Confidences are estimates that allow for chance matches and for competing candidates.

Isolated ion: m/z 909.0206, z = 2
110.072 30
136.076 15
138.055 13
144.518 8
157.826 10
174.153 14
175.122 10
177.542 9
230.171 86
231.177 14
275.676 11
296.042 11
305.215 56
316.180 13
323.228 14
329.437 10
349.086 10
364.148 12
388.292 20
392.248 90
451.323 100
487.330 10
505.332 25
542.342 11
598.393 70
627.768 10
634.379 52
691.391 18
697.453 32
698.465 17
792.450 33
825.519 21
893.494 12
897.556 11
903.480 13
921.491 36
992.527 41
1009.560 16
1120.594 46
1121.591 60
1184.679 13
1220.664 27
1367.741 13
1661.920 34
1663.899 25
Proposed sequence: [TMTpro]-SLEGTEAQVFK[TMTpro] [almost certain]
Formula: C69[13C]14H135N15[15N]4O25 | Monoisotopic mass: 1816.0228 Da | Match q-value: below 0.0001 | From protein: Protein flightless-1 homolog (Flii, Q9JJ28) | Residues: 822-832 | Measured neutral mass: 1816.027 Da | Residues whose order the peaks leave open: none
Peak labels:
m/z 451.323: y1+
m/z 598.393: y2+
m/z 697.453: y3+
m/z 825.519: y4+
m/z 392.248: b1+
m/z 505.332: b2+
m/z 634.379: b3+
m/z 691.391: b4+
m/z 792.450: b5+
m/z 921.491: b6+
m/z 992.527: b7+
m/z 1120.594: b8+
m/z 487.330: b2-H2O+
m/z 903.480: b6-H2O+
m/z 893.494: a6+
m/z 305.215: tag ion
m/z 1121.591: b8+ isotope

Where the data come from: The sample originates from Mus musculus. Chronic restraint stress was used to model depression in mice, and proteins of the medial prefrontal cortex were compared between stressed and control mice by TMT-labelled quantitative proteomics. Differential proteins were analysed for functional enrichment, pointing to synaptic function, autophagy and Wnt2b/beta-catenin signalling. Sample conditions: material: medial prefrontal cortex. The peptides result from digestion with trypsin. Data were collected on Orbitrap Fusion Lumos.